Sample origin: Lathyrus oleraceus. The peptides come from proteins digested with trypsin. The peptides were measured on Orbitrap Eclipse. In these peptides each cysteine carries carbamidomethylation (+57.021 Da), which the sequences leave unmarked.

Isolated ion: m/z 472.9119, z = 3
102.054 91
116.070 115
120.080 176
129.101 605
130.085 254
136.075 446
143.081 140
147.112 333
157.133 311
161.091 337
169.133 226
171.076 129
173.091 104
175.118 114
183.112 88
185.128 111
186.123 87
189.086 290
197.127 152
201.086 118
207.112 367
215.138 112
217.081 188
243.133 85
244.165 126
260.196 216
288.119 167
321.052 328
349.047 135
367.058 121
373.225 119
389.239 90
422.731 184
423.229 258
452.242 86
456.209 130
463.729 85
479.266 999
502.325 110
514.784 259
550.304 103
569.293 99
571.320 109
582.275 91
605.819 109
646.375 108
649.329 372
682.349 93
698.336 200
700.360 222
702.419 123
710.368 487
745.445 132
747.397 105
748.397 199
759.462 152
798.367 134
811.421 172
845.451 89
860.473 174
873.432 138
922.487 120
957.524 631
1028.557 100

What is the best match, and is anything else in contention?
TSEAAPDDKIELK - 99%

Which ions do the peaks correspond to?
147.112,y1
260.196,y2
389.239,y3
502.325,y4
745.445,y6
373.225,y6^2+
860.473,y7
957.524,y8
479.266,y8^2+
1028.557,y9
514.784,y9^2+
550.304,y10^2+
189.086,b2
129.101,y1-H2O
130.085,y1-NH3
605.819,y11-H2O^2+
649.329,y12-H2O^2+
171.076,b2-H2O
161.091,a2
288.119,SEA internal
456.209,PDDK internal
569.293,PDDKI internal
698.336,PDDKIE internal
102.054,imm. E

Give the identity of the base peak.
m/z 479.266: y8^2+, the last 8 residues (PDDKIELK), charge 2+.

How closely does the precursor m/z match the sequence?
Against the calculated m/z of 472.9121, the error is -0.4 ppm.

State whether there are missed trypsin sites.
1 left uncut: after K9.

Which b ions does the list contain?
b2.